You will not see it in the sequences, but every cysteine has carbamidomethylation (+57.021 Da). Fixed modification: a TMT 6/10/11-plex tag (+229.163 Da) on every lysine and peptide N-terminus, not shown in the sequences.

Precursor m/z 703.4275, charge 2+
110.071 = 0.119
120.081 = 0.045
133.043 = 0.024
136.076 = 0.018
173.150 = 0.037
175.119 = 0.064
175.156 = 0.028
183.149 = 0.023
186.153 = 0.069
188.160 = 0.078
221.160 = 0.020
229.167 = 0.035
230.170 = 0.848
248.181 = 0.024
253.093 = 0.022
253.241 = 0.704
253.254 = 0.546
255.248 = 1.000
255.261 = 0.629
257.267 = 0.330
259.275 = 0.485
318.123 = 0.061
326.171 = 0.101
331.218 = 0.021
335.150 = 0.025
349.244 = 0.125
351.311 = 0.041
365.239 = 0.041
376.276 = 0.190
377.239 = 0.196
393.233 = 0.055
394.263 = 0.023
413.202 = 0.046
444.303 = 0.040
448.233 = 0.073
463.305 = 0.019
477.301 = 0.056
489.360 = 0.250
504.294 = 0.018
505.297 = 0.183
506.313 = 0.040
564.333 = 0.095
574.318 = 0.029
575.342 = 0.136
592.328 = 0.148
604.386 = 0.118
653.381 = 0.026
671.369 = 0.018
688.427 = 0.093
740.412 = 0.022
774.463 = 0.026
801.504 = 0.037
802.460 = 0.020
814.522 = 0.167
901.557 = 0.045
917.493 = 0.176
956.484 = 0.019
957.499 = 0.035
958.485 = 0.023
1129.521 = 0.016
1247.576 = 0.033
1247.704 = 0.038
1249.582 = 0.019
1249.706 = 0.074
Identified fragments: 230.170 cleaved tag | 489.360 y2 | 377.239 b1 | 376.276 y1 | 505.297 b2 | 917.493 b6 | 814.522 y5 | 592.328 b3 | 349.244 a1 | 604.386 y3 | 326.171 internal PID | 564.333 a3 | 477.301 a2 | 413.202 internal SPID | 901.557 y6 | 120.081 immonium F | 574.318 b3-H2O | 802.460 b5 | 671.369 b4-H2O
Ranking:
1. FQSPIDIK [0.99]
Monoisotopic mass: 1404.8382 Da
Error: +1.6 ppm
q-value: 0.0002
Precursor neutral mass: 1404.840 Da

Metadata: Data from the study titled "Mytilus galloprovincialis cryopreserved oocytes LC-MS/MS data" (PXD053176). The biological source of the sample is Mytilus galloprovincialis. For digestion, trypsin was used. Data were collected on LTQ Orbitrap Elite.